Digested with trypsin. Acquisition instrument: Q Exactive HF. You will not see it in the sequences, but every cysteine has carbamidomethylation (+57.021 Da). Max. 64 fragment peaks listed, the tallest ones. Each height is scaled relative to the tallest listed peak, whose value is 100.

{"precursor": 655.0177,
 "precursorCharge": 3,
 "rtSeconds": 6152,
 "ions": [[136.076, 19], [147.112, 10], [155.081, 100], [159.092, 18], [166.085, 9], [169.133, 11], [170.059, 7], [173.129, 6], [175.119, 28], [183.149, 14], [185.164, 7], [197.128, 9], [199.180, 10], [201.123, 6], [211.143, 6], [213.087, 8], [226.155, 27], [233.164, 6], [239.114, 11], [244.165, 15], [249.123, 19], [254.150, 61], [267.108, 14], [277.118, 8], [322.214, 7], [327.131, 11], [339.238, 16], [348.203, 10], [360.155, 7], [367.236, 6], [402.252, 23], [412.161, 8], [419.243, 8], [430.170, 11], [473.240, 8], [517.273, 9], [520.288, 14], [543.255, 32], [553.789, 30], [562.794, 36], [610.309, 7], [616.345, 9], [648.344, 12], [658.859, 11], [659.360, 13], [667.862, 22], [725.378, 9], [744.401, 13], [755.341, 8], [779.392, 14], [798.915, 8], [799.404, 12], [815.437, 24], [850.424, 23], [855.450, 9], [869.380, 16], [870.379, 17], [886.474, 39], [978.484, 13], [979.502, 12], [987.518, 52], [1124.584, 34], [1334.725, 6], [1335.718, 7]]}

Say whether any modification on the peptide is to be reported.
No, nothing to report.

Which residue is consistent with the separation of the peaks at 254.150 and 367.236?
The separation is 113.086, consistent with leucine or isoleucine (L/I) at residue mass 113.084.

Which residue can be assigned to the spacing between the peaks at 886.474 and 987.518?
For a gap of 101.044, the match is threonine (T), with residue mass 101.048.

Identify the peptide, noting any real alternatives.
{"GPVIFDPIHTAAQVDQVR": 0.99}

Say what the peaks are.
175.12: y1 | 402.25: y3 | 517.27: y4 | 616.35: y5 | 744.40: y6 | 815.44: y7 | 886.47: y8 | 987.52: y9 | 1124.58: y10 | 562.79: y10++ | 1334.73: y12 | 667.86: y12++ | 725.38: y13++ | 798.92: y14++ | 855.45: y15++ | 155.08: b2 | 254.15: b3 | 367.24: b4 | 553.79: y10-H2O++ | 658.86: y12-H2O++ | 226.16: a3 | 339.24: a4 | 169.13: internal PV-CO | 183.15: internal PI-CO | 197.13: internal PV | 211.14: internal PI | 213.09: internal DP | 239.11: internal HT | 348.20: internal PIH | 360.16: internal FDP | 473.24: internal IFDP | 520.29: internal PIHTA | 659.36: y12-H2O++ isotope | 1335.72: y12 isotope

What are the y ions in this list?
y1, y3, y4, y5, y6, y7, y8, y9, y10, y12, y13, y14 and y15.

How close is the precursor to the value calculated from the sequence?
With a calculated m/z of 655.0180, the error comes to -0.5 ppm.

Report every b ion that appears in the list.
b2, b3 and b4.

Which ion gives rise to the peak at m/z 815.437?
The signal at m/z 815.437 is annotated y7: the last 7 residues (AQVDQVR), charge 1+.